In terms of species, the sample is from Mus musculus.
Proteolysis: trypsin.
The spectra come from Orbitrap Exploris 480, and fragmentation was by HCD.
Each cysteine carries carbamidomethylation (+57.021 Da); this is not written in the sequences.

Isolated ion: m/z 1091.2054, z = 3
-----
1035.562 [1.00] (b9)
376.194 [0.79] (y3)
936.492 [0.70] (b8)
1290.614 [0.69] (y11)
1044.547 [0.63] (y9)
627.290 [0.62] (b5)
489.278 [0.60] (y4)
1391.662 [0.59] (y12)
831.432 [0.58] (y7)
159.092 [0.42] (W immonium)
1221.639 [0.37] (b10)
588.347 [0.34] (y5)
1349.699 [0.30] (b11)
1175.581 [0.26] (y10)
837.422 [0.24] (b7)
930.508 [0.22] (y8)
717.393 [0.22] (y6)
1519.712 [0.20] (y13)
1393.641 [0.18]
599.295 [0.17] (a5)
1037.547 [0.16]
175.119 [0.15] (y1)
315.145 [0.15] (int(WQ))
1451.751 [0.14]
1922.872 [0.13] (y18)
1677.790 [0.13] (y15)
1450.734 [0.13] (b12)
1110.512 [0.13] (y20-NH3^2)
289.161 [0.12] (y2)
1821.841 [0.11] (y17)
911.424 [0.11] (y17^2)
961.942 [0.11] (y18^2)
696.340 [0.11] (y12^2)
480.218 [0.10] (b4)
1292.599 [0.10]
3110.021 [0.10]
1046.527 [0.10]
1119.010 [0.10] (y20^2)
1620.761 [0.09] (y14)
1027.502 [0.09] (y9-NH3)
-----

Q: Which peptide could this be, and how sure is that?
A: LNDHFPLVVWQTGSGTQTN(+0.98)MNVNEVISNR
Confidence in the match: confident

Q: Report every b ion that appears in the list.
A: b4, b5, b7, b8, b9, b10, b11 and b12.

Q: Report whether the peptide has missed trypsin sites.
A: Count: 0.

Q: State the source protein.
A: Fumarate hydratase, mitochondrial (Fh, P97807), residues 129 to 157.